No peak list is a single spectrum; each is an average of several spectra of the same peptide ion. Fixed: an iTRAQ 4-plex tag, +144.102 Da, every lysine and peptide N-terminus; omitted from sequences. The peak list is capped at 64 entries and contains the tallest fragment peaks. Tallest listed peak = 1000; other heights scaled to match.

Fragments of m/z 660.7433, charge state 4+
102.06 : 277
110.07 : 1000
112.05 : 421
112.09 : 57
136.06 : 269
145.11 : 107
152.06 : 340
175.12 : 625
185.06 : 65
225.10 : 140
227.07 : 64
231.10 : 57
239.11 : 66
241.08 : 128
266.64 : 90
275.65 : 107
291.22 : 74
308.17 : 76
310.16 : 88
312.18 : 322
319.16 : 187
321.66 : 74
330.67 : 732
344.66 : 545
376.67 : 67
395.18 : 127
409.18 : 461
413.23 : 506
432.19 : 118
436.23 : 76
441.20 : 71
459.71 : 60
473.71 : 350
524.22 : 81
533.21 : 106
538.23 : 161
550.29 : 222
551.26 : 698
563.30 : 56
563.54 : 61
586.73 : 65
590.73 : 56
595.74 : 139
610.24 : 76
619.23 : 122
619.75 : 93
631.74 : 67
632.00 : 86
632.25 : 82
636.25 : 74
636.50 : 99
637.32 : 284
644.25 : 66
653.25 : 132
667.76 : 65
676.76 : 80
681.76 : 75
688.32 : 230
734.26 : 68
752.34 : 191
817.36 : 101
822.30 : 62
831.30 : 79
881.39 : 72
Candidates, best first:
- YQDHEEEDDGDS[+79.9663]DEDSHTHR: confident
Molecular formula: C98[13C]3H143N31[15N]O50P
Calculated monoisotopic mass: 2638.9439 Da
Share of listed intensity explained: 70%
Order not fixed by the main ion series: D11-D13
Labelled peaks:
102.06 Imm-E
110.07 Imm-H
112.09 Imm-R-NH3
145.11 cleaved tag
175.12 y(1)
225.10 int SH
239.11 int HT
266.64 y(4)-H2O^2+
275.65 y(4)^2+
308.17 b(1)
310.16 y(5)-H2O^2+
312.18 y(2)
319.16 y(5)^2+
344.66 b(4)^2+
376.67 y(6)^2+
409.18 b(5)^2+
413.23 y(3)
432.19 y(7)-H2O^2+
436.23 b(2)
441.20 y(7)^2+
473.71 b(6)^2+
538.23 b(7)^2+
550.29 y(4)
551.26 b(3)
586.73 b(8)-H2O^2+
590.73 y(10)-H3PO4^2+
595.74 b(8)^2+
636.25 precursor-H3PO4^4+
636.50 precursor-H3PO4^4+ M+1
637.32 y(5)
644.25 b(9)-H2O^2+
653.25 b(9)^2+
676.76 y(12)-H3PO4^2+
681.76 b(10)^2+
688.32 b(4)
752.34 y(6)
817.36 b(5)
831.30 b(13)-H3PO4^2+
881.39 y(7)

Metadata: Sample species: Mus musculus. Spectra were acquired by HCD fragmentation.